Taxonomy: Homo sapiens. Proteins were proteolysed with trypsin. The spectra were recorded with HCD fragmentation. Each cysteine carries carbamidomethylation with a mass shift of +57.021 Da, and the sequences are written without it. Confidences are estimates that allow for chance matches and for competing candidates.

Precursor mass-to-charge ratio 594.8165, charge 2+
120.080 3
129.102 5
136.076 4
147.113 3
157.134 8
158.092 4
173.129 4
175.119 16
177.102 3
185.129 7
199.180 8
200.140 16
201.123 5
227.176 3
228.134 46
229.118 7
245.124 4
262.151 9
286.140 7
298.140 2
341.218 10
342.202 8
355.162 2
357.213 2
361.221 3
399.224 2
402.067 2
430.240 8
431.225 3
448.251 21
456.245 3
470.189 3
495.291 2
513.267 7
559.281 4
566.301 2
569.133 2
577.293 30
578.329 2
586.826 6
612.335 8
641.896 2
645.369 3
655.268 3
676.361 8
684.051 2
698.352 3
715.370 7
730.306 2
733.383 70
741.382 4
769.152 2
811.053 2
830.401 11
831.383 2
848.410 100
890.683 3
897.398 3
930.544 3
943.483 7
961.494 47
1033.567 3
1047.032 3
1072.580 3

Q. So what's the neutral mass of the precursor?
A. 1187.618 Da, obtained as 2 × (m/z − 1.00728).

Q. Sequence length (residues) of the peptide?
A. It has 11 residues.

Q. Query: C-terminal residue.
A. Residue: arginine (R).

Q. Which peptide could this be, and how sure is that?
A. [+43.0058]-AIIDGVESVSR
Posterior probability: 99%
Competing matches: none

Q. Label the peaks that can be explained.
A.
175.119,y1
262.151,y2
361.221,y3
448.251,y4
577.293,y5
676.361,y6
733.383,y7
848.410,y8
961.494,y9
228.134,b2
341.218,b3
456.245,b4
513.267,b5
612.335,b6
741.382,b7
158.092,y1-17
245.124,y2-17
430.240,y4-18
431.225,y4-17
559.281,y5-18
715.370,y7-18
830.401,y8-18
831.383,y8-17
943.483,y9-18
200.140,a2
199.180,internal II-28
201.123,internal ID-28
227.176,internal II
229.118,internal ID
286.140,internal IDG
342.202,internal IID
399.224,internal IIDG

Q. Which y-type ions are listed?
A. y1, y2, y3, y4, y5, y6, y7, y8 and y9.

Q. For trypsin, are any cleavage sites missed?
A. No missed cleavages.

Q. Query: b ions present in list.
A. b2, b3, b4, b5, b6 and b7.